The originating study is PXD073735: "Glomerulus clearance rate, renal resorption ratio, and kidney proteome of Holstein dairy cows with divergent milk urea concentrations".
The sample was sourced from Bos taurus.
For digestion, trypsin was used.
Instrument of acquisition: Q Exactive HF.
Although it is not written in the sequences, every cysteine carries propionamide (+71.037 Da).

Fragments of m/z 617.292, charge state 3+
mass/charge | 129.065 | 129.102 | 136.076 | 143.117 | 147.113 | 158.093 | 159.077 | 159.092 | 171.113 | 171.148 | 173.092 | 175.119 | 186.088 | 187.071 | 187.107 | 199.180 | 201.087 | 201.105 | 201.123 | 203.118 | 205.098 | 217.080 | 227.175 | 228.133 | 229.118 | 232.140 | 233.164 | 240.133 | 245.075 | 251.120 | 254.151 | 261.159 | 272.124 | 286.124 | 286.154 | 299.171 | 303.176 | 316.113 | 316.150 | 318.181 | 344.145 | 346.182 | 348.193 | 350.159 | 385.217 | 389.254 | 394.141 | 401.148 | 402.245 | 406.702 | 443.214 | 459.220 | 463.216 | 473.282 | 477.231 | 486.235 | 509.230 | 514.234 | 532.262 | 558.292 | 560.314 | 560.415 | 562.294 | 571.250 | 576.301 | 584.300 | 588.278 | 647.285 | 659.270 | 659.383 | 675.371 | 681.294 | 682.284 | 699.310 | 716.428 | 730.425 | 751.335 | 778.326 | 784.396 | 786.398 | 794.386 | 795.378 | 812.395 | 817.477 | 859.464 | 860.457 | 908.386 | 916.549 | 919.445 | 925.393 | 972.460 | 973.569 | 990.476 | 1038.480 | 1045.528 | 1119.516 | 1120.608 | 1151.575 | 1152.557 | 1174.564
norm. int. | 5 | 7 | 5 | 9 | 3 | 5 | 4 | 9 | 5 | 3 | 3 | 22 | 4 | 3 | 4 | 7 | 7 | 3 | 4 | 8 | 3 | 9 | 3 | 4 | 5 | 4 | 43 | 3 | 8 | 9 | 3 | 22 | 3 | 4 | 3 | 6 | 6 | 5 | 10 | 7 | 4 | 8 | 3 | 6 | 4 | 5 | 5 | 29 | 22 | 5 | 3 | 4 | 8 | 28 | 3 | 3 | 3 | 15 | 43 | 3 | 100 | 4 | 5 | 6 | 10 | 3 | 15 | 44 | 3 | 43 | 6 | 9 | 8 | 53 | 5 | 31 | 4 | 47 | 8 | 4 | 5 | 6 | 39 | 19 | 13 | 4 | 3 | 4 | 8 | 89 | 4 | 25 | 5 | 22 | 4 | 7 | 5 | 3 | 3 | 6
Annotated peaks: y1 175.119, y2 232.140, y3 346.182, y4 532.262, y5 647.285, y6 778.326, y7 925.393, y8 1038.480, b3 286.124, b4 401.148, b5 514.234, b6 571.250, b7 699.310, b8 812.395, y1-NH3 158.093, b7-H2O 681.294, b7-NH3 682.284, b8-H2O 794.386, a2 201.105, a5 486.235, a8 784.396, int(LG-CO) 143.117, int(LG) 171.113, int(GQ) 186.088, int(II-CO) 199.180, int(DL-CO) 201.123, int(II) 227.175, int(DL) 229.118, int(IF-CO) 233.164, int(IF) 261.159, int(LGQ) 299.171, int(FMD) 394.141, imm W 159.092
Hits:
1) PMGDLGQIIFMDWNGR (prob. 0.99)
PTMs: none; Chemical formula: C82H124N22O23S2; Calculated monoisotopic mass: 1848.8651 Da; Explained intensity: 51%; Protein match: NADH dehydrogenase [ubiquinone] 1 alpha subcomplex subunit 9, mitochondrial (NDUFA9, P34943); Protein positions: 96-111; Neutral mass: 1848.854 Da